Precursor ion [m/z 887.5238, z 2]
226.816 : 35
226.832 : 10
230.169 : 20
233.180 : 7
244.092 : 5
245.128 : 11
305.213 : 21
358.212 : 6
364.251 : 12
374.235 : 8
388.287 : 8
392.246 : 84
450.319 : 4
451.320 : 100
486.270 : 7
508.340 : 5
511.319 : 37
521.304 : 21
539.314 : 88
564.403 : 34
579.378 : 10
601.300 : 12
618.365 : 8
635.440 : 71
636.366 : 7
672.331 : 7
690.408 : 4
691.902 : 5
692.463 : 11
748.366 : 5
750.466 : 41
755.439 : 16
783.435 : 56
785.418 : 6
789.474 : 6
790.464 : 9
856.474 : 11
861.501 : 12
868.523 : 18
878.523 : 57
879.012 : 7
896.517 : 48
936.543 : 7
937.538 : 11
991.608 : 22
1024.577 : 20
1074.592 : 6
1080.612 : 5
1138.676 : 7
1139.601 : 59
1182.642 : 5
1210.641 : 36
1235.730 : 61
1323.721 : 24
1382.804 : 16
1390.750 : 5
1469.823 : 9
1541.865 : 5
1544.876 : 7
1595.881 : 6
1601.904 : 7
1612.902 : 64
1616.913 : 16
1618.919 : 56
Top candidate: (+304.21)-SFPFIQDAIK(+304.21)
Reliability: firm
Close rivals: none in contention
Chemical formula: C72[13C]14H134N14[15N]4O21
Calculated mass: 1773.0322 Da
Precursor mass error: +0.5 ppm
Bond coverage: 9 of 9
Residues the ladder does not order: none
Interpreted peaks: y1+ = 451.320, b2+ = 539.314, b1+ = 392.246, y3+ = 635.440, y8+ = 1235.730, b7+ = 1139.601, y5+ = 878.523, b4+ = 783.435, b5+ = 896.517, y4+ = 750.466, a2+ = 511.319, b8+ = 1210.641, y2+ = 564.403, b9+ = 1323.721, y6+ = 991.608, cleaved tag = 305.213, b2-H2O+ = 521.304, b6+ = 1024.577, a5+ = 868.523, a4+ = 755.439, y9+ = 1382.804, a1+ = 364.251, internal PFIQD = 601.300, y5-NH3+ = 861.501, internal FP = 245.128, y8++ = 618.365, internal PFIQDA = 672.331, y7+ = 1138.676, b3+ = 636.366, internal PFIQ = 486.270, p-NH3++ = 879.012, internal PFI = 358.212, y9++ = 691.902, internal QD = 244.092, a8+ = 1182.642

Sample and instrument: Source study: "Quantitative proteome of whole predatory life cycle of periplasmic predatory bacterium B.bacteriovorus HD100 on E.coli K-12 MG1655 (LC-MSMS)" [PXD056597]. The specimen is from Bdellovibrio bacteriovorus HD100. Recorded for this sample: strain: HD100 and K-12 MG1655; material: cell pellet; genotype: wild type; medium: Ca/HEPES buffer. Digestion: trypsin. MS/MS acquired on Orbitrap Fusion Lumos.